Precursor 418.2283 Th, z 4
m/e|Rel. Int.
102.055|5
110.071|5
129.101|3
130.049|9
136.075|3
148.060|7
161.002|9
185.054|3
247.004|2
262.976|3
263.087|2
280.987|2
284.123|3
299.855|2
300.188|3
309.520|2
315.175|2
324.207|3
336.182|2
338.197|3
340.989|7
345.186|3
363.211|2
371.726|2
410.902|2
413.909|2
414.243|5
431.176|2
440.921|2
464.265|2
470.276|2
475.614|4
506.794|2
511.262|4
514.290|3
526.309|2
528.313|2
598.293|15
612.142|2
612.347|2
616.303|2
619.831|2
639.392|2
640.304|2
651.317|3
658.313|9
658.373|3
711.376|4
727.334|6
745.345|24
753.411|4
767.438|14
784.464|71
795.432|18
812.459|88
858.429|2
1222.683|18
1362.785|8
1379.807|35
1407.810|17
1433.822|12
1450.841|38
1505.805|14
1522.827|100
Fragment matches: 1522.827: b13, 812.459: b6, 784.464: a6, 1379.807: a12, 745.345: y7, 795.432: b6-NH3, 1222.683: b10-NH3, 1407.810: b12, 1505.805: b13-NH3, 658.313: y6, 130.049: y1-H2O, 148.060: y1, 727.334: y7-H2O, 102.055: immonium E, 110.071: immonium H, 753.411: b13-NH3++, 658.373: b5-NH3, 284.123: internal-PAD, 136.075: immonium Y, 338.197: b8+++, 858.429: y8, 263.087: y2, 640.304: y6-H2O, 413.909: b10+++, 431.176: y4, 315.175: internal-SAR, 506.794: b8++
Plausible peptides:
1) RKRYAHLSARPADE (high)
PTMs: none
Chemical formula: C71H116N26O21
Share of listed intensity explained: 72%
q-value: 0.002
Protein: Fascin (FSCN1, Q16658)
Protein positions: 149-162
Residues whose order the peaks leave open: R1-H6, A9-R10, P11-A12

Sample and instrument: The study looks for mycobacterial peptides presented by HLA molecules on THP-1 macrophages infected with BCG, to find new tuberculosis vaccine antigens. HLA class I (W6/32) peptides were eluted from infected cells under several conditions (live or heat-killed BCG, with or without IFN-gamma plus anti-IL10, harvested at 1 or 7 days). Each sample was split into two HPLC fraction pools. Sample details: organism: Homo sapiens infected with Mycobacterium bovis BCG; strain: THP-1; material: macrophage-like cells (PMA-differentiated); treatment: infection with BCG-GFP; extract: HLA class I-bound peptides (W6/32 immunoprecipitation); fraction: pooled even HPLC fractions. Digestion protocol: none (no protease). Instrument used: Orbitrap Fusion Lumos.